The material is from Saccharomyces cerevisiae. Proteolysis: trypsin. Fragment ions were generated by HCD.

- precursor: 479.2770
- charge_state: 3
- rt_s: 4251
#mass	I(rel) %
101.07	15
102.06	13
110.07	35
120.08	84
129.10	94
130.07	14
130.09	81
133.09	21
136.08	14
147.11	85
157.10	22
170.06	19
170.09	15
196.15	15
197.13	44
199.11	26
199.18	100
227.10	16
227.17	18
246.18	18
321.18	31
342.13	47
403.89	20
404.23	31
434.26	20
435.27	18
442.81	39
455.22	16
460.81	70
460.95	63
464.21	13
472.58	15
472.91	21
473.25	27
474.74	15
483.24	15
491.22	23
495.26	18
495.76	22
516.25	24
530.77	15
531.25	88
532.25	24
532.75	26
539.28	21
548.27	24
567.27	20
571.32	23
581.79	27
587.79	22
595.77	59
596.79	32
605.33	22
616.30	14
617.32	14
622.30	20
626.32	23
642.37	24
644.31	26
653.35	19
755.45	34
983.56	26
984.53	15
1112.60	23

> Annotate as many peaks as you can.
147.11 [y1 +K], 321.18 [y3 +SS], 434.26 [y4 +L], 571.32 [y5 +H], 642.37 [y6 +A], 755.45 [y7 +L], 983.56 [y9 +DI], 1112.60 [y10 +E], 605.33 [y11++ +P], 403.89 [y11+++], 227.17 [b2 +LL], 129.10 [y1-H2O], 130.09 [y1-NH3], 653.35 [y12-NH3++], 199.18 [a2], 342.13 [int. PED], 435.27 [int. ILAH], 102.06 [imm E], 110.07 [imm H]

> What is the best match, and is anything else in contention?
LLPEDILAHLSSK [99%]